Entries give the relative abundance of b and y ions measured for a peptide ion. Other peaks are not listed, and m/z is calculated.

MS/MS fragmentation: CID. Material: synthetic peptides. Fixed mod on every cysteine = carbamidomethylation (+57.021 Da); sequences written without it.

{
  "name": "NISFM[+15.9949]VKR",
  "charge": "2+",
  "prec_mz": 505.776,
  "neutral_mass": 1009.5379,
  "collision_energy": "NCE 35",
  "ions": [[175.119,6,"y1"],[228.134,19,"b2"],[275.163,1,"y4 2+"],[303.214,3,"y2"],[315.166,3,"b3"],[348.697,2,"y5 2+"],[392.213,46,"y6 2+"],[402.282,4,"y3"],[448.755,16,"y7 2+"],[462.235,1,"b4"],[549.318,6,"y4"],[609.270,2,"b5"],[696.386,16,"y5"],[708.339,4,"b6"],[783.418,100,"y6"],[836.433,2,"b7"],[896.502,1,"y7"]]
}

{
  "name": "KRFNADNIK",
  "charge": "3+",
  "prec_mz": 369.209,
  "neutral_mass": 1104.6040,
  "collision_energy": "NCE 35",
  "ions": [[143.105,9,"b2 2+"],[147.113,27,"y1"],[216.640,5,"b3 2+"],[245.137,4,"y4 2+"],[260.197,7,"y2"],[273.661,2,"b4 2+"],[280.656,11,"y5 2+"],[309.180,9,"b5 2+"],[337.677,4,"y6 2+"],[374.240,19,"y3"],[411.211,22,"y7 2+"],[423.714,10,"b7 2+"],[432.272,8,"b3"],[480.257,34,"b8 2+"],[489.262,100,"y8 2+"],[489.267,100,"y4"],[546.315,1,"b4"],[560.304,24,"y5"],[617.352,2,"b5"],[674.347,2,"y6"],[732.379,2,"b6"],[821.415,2,"y7"],[846.422,3,"b7"]]
}

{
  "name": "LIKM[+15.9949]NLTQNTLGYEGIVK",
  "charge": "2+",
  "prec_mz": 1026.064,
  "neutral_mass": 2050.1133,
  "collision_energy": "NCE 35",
  "ions": [[355.270,7,"b3"],[416.287,18,"y4"],[490.277,5,"y9 2+"],[502.306,16,"b4"],[545.329,19,"y5"],[547.298,6,"y10 2+"],[587.318,11,"b10 2+"],[611.327,11,"y11 2+"],[616.349,10,"b5"],[661.851,6,"y12 2+"],[672.371,4,"b12 2+"],[708.393,21,"y6"],[718.393,9,"y13 2+"],[729.433,28,"b6"],[765.414,100,"y7"],[775.415,9,"y14 2+"],[830.480,15,"b7"],[846.935,22,"b15 2+"],[878.498,45,"y8"],[903.477,26,"b16 2+"],[912.980,96,"y16 2+"],[953.011,34,"b17 2+"],[958.539,33,"b8"],[969.522,31,"y17 2+"],[979.546,47,"y9"],[1072.582,27,"b9"],[1093.589,44,"y10"],[1173.630,11,"b10"],[1221.647,42,"y11"],[1286.714,37,"b11"],[1322.695,92,"y12"],[1343.735,10,"b12"],[1435.779,31,"y13"],[1506.798,13,"b13"],[1549.822,30,"y14"],[1635.841,29,"b14"],[1692.863,9,"b15"],[1696.857,23,"y15"],[1805.947,20,"b16"],[1905.015,8,"b17"]]
}

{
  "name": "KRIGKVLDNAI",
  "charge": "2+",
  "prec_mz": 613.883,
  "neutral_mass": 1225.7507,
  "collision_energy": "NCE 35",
  "ions": [[203.139,1,"y2"],[285.203,5,"b2"],[292.206,1,"b5 2+"],[317.182,5,"y3"],[341.740,1,"b6 2+"],[398.282,6,"b7 2+"],[398.287,6,"b3"],[415.243,4,"y8 2+"],[432.209,4,"y4"],[455.309,20,"b4"],[455.795,20,"b8 2+"],[471.785,2,"y9 2+"],[512.817,33,"b9 2+"],[545.293,3,"y5"],[548.335,100,"b10 2+"],[549.835,15,"y10 2+"],[583.404,18,"b5"],[644.361,2,"y6"],[682.472,16,"b6"],[772.456,1,"y7"],[795.556,18,"b7"],[829.478,3,"y8"],[910.583,41,"b8"],[942.562,5,"y9"],[1024.626,2,"b9"],[1095.663,1,"b10"],[1098.663,2,"y10"]]
}

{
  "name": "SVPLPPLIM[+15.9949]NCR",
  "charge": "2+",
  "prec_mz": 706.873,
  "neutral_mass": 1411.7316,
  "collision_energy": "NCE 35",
  "ions": [[284.160,1,"b3"],[335.150,1,"y2"],[397.245,4,"b4"],[449.193,1,"y3"],[460.228,1,"y7 2+"],[494.297,1,"b5"],[508.754,41,"y8 2+"],[565.296,1,"y9 2+"],[591.350,1,"b6"],[596.228,1,"y4"],[613.823,100,"y10 2+"],[663.357,1,"y11 2+"],[817.518,1,"b8"],[822.396,1,"y6"],[919.449,1,"y7"],[964.554,1,"b9"],[1016.502,22,"y8"],[1078.597,1,"b10"],[1129.586,1,"y9"],[1226.638,2,"y10"],[1238.627,1,"b11"]]
}

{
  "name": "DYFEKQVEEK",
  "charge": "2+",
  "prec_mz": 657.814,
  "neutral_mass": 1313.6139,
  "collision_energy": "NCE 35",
  "ions": [[276.155,12,"y2"],[279.098,5,"b2"],[342.155,1,"b5 2+"],[405.198,4,"y3"],[406.185,1,"b6 2+"],[426.166,3,"b3"],[445.235,2,"y7 2+"],[504.266,6,"y4"],[518.769,40,"y8 2+"],[520.240,1,"b8 2+"],[555.209,5,"b4"],[584.761,1,"b9 2+"],[600.301,100,"y9 2+"],[632.325,14,"y5"],[683.304,2,"b5"],[760.420,24,"y6"],[811.362,5,"b6"],[889.463,21,"y7"],[910.430,7,"b7"],[1036.531,13,"y8"],[1039.473,19,"b8"],[1168.516,7,"b9"],[1199.594,1,"y9"]]
}

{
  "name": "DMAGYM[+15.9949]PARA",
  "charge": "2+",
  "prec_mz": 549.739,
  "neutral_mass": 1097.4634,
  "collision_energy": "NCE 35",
  "ions": [[246.156,11,"y2"],[247.075,30,"b2"],[281.144,1,"y5 2+"],[317.193,2,"y3"],[318.112,25,"b3"],[362.676,4,"y6 2+"],[375.133,16,"b4"],[391.187,3,"y7 2+"],[414.246,97,"y4"],[426.705,77,"y8 2+"],[492.225,40,"y9 2+"],[505.215,100,"b9 2+"],[538.197,41,"b5"],[561.281,59,"y5"],[685.232,54,"b6"],[724.345,30,"y6"],[781.366,77,"y7"],[782.285,23,"b7"],[852.403,54,"y8"],[853.322,32,"b8"],[983.444,1,"y9"],[1009.423,1,"b9"]]
}

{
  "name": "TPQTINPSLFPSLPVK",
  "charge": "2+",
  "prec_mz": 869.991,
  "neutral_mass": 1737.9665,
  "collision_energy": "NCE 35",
  "ions": [[246.181,1,"y2"],[327.166,2,"b3"],[343.234,14,"y3"],[428.214,5,"b4"],[450.781,1,"y8 2+"],[456.318,2,"y4"],[494.297,1,"y9 2+"],[541.298,10,"b5"],[543.350,3,"y5"],[640.403,45,"y6"],[655.341,27,"b6"],[656.387,4,"y12 2+"],[706.911,1,"y13 2+"],[752.394,3,"b7"],[770.940,9,"y14 2+"],[787.471,28,"y7"],[819.467,11,"y15 2+"],[839.426,2,"b8"],[900.555,3,"y8"],[952.510,10,"b9"],[987.587,7,"y9"],[1084.640,100,"y10"],[1099.578,15,"b10"],[1196.631,1,"b11"],[1198.683,89,"y11"],[1283.663,2,"b12"],[1311.767,15,"y12"],[1396.747,15,"b13"],[1412.815,12,"y13"],[1493.800,1,"b14"],[1540.873,3,"y14"],[1592.868,2,"b15"]]
}

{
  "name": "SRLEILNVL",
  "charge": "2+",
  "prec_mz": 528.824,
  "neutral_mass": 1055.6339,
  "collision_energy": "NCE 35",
  "ions": [[231.170,4,"y2"],[244.140,1,"b2"],[300.179,1,"b5 2+"],[345.213,4,"y3"],[356.721,1,"b6 2+"],[357.224,1,"b3"],[413.743,5,"b7 2+"],[458.297,5,"y4"],[463.277,100,"b8 2+"],[485.308,1,"y8 2+"],[486.267,2,"b4"],[571.381,1,"y5"],[599.351,8,"b5"],[700.424,1,"y6"],[712.435,11,"b6"],[813.508,2,"y7"],[826.478,13,"b7"],[925.547,9,"b8"],[969.609,1,"y8"]]
}

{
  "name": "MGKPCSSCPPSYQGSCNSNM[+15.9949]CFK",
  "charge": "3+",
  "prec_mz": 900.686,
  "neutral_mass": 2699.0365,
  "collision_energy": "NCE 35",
  "ions": [[294.181,11,"y2"],[301.127,2,"y4 2+"],[317.164,18,"b3"],[331.143,3,"b6 2+"],[358.149,4,"y5 2+"],[374.659,5,"b7 2+"],[401.665,4,"y6 2+"],[414.217,5,"b4"],[454.212,17,"y3"],[503.201,8,"b9 2+"],[551.728,11,"b10 2+"],[574.248,25,"b5"],[582.218,14,"y9 2+"],[601.247,27,"y4"],[610.728,9,"y10 2+"],[661.280,8,"b6"],[674.758,37,"y11 2+"],[676.775,19,"b12 2+"],[715.290,67,"y5"],[740.805,41,"b13 2+"],[748.312,28,"b7"],[756.289,24,"y12 2+"],[769.315,35,"b14 2+"],[802.322,30,"y6"],[812.831,17,"b15 2+"],[848.332,48,"y14 2+"],[892.847,96,"b16 2+"],[908.342,89,"b8"],[916.365,31,"y7"],[949.868,23,"b17 2+"],[976.873,27,"y16 2+"],[993.384,11,"b18 2+"],[1005.395,21,"b9"],[1020.389,12,"y17 2+"],[1063.905,4,"y18 2+"],[1076.396,46,"y8"],[1102.448,4,"b10"],[1163.428,24,"y9"],[1189.480,24,"b11"],[1192.447,53,"y20 2+"],[1220.449,100,"y10"],[1256.495,4,"y21 2+"],[1348.508,32,"y11"],[1352.543,17,"b12"],[1480.602,20,"b13"],[1511.571,3,"y12"],[1537.623,5,"b14"],[1598.603,3,"y13"],[1624.655,1,"b15"],[1898.729,2,"b17"]]
}